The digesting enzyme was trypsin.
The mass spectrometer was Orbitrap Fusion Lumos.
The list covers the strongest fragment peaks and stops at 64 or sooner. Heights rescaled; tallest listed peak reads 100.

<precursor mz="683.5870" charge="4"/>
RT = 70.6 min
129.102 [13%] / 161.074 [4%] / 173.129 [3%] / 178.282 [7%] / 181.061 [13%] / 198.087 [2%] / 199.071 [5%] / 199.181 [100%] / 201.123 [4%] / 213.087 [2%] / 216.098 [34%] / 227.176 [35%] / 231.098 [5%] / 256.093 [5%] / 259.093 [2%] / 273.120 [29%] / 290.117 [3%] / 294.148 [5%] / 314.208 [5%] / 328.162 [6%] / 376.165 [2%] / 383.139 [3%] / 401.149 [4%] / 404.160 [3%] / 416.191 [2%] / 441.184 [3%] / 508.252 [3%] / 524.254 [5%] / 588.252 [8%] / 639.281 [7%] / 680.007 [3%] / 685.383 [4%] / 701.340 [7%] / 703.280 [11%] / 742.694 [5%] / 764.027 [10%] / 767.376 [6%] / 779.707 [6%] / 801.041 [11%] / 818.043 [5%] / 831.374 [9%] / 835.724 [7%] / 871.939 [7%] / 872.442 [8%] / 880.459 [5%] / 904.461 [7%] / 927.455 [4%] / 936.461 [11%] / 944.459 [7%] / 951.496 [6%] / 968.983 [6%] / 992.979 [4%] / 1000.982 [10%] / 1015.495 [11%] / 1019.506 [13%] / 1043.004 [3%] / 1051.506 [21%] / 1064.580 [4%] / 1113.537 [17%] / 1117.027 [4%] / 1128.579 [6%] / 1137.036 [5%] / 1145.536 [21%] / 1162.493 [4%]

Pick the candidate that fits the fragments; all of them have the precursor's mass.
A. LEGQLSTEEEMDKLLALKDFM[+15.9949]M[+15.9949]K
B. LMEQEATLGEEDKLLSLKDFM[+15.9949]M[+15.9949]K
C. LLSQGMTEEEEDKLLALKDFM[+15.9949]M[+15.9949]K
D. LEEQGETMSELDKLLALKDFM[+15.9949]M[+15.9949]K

Answer: C
Per candidate, the matched b and y ions number 11 for A, 8 for B, 22 for C and 11 for D.

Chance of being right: 99%
Explained peaks: y1-H2O 129.102, int LS-CO 173.129, int SQ-H2O 198.087, a2 199.181, int LS 201.123, int TE-H2O 213.087, int SQ 216.098, b2 227.176, int TE 231.098, int EE 259.093, int SQG 273.120, int GMT 290.117, y2 294.148, b3 314.208, int SQGM 404.160, y6^2+ 416.191, y3 441.184, y8^2+ 508.252, y4-CH4SO 524.254, y4 588.252, y5-CH4SO 639.281, y11^2+ 685.383, y17^3+ 701.340, y5 703.280, y19^3+ 764.027, y6-CH4SO 767.376, y6 831.374, y21^3+ 835.724, y14^2+ 871.939, y14^2+ isotope 872.442, y7-CH4SO 880.459, y15-CH4SO^2+ 904.461, y15-H2O^2+ 927.455, y15^2+ 936.461, y7 944.459, y8-CH4SO 951.496, y16-CH4SO^2+ 968.983, y16^2+ 1000.982, y8 1015.495, y17-CH4SO^2+ 1019.506, y17^2+ 1051.506, y9-CH4SO 1064.580, y19-CH4SO^2+ 1113.537, y18^2+ 1117.027, y9 1128.579, y19^2+ 1145.536